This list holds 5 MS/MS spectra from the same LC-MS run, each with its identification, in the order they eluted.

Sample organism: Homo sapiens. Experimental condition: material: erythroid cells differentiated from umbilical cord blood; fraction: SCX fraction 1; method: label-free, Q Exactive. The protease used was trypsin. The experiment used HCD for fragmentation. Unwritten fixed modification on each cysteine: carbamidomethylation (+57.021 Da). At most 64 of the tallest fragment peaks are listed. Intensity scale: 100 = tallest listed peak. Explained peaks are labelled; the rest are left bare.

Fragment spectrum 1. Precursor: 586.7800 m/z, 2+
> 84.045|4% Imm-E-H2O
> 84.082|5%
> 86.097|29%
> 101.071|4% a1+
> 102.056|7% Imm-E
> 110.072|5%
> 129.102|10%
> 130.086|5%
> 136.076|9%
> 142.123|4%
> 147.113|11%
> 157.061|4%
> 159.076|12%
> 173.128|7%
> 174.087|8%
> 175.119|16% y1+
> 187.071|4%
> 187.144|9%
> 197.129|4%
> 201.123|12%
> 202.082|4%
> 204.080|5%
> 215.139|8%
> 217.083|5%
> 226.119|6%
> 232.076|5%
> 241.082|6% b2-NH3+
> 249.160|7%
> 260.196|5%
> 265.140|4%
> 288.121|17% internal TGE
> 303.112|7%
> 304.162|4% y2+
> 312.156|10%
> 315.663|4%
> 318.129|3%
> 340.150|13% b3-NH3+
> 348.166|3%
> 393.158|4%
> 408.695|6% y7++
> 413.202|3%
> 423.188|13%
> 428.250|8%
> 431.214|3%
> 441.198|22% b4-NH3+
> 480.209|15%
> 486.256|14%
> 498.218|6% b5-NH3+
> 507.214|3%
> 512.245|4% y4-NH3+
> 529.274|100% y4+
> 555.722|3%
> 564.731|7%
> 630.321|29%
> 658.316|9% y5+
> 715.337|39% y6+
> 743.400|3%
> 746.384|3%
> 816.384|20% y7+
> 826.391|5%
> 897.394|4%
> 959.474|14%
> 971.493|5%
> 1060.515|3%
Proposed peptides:
1. QQ[Deamidated]VTGEPQER	99%

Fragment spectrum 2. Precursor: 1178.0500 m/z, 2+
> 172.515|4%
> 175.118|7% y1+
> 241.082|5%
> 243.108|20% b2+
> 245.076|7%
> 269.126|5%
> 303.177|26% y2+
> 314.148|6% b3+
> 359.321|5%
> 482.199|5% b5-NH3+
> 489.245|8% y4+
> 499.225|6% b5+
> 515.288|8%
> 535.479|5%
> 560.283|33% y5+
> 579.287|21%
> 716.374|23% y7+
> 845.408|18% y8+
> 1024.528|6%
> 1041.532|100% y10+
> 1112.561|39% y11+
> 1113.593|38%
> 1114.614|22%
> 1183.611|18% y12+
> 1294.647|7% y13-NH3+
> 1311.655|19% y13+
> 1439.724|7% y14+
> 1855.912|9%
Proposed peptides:
1. NQANACQQQQAAPVEGVAGEQR at M+1	90%

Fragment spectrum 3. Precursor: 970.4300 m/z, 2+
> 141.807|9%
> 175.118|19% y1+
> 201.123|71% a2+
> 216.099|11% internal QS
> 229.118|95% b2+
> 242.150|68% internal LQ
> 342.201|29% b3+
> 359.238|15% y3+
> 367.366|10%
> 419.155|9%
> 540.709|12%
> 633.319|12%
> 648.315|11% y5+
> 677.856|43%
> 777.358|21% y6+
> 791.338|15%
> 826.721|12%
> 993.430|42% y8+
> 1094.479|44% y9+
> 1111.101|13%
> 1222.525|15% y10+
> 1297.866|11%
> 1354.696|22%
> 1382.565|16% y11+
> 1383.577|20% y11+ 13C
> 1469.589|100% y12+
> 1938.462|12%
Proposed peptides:
1. DILQSCQTSEECELAR at M+1	90%

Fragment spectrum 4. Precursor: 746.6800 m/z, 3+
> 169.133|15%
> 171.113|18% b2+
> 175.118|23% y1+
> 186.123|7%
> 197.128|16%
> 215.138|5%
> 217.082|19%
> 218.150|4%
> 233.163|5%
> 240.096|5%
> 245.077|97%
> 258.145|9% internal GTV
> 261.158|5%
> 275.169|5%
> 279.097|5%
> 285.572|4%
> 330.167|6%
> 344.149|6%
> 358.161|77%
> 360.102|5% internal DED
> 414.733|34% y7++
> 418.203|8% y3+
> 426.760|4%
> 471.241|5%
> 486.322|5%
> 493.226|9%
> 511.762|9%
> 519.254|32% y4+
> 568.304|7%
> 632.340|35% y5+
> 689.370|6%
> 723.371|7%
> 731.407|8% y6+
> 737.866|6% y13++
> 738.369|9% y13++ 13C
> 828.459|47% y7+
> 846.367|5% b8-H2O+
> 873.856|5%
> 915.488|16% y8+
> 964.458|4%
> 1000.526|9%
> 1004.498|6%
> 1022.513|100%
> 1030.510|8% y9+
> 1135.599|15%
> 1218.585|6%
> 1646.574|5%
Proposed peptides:
1. AVYDEQGTVDEDSPVLTQDR at M+1	90%

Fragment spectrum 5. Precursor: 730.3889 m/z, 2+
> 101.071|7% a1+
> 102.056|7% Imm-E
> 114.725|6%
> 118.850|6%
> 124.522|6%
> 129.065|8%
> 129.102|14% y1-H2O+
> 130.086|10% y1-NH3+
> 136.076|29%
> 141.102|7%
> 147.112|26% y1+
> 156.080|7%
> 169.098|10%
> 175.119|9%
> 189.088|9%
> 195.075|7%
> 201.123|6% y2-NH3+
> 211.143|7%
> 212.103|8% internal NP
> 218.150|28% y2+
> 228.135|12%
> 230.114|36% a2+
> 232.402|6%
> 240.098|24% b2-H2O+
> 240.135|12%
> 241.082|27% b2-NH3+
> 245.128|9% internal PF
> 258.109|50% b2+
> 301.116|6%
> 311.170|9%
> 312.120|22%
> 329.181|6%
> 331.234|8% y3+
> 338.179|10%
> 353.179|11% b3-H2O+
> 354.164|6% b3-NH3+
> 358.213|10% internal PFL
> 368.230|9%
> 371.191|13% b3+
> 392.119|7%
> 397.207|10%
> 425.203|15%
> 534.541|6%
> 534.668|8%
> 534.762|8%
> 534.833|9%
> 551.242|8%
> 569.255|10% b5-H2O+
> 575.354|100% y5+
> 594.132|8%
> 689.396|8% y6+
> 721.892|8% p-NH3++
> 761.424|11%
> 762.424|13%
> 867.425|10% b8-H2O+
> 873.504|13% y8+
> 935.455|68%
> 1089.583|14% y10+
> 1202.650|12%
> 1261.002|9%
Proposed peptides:
1. QELN[Deamidated]TLANPFLAK	85%